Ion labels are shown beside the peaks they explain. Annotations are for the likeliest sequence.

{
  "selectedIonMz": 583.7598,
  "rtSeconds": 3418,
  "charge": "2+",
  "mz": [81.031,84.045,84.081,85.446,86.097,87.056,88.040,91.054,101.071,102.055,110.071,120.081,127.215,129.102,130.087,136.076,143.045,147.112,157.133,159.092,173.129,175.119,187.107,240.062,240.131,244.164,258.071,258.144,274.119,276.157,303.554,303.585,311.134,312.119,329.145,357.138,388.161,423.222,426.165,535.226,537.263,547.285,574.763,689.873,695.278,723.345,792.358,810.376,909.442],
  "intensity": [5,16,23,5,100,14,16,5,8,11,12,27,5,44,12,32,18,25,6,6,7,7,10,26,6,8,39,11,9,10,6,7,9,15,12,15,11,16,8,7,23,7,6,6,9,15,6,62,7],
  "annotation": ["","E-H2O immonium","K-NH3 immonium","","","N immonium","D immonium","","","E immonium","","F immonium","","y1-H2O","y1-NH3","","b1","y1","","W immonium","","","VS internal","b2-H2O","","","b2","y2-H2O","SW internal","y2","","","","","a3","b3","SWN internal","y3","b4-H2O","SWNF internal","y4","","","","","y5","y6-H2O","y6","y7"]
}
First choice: (+27.99)-NDVSWNFEK
Confidence: high
Modifications: formylation on the N-terminus; Elemental formula: C52H71N13O18; Calculated monoisotopic mass: 1165.5040 Da; Bond coverage: 8 of 8; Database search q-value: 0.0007; Protein match: Glutathione peroxidase 1 (GPX1, P00435); Protein's organism: Bos taurus; Precursor neutral mass: 1165.505 Da

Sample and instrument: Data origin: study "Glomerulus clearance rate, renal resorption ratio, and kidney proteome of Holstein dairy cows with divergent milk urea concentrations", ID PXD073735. Sample organism: Bos taurus. The study asks why Holstein dairy cows with high milk urea concentrations have lower renal clearance of urea, uric acid and creatinine. It compares renal clearance and the kidney cortex and medulla proteome of 9 high-milk-urea cows with 9 low-milk-urea cows kept on the same diet. The sample: strain: German Holstein; material: kidney cortex and medulla; medium: total mixed ration, 15% crude protein. The digest was prepared with trypsin. Measurements were performed with Q Exactive HF as the instrument.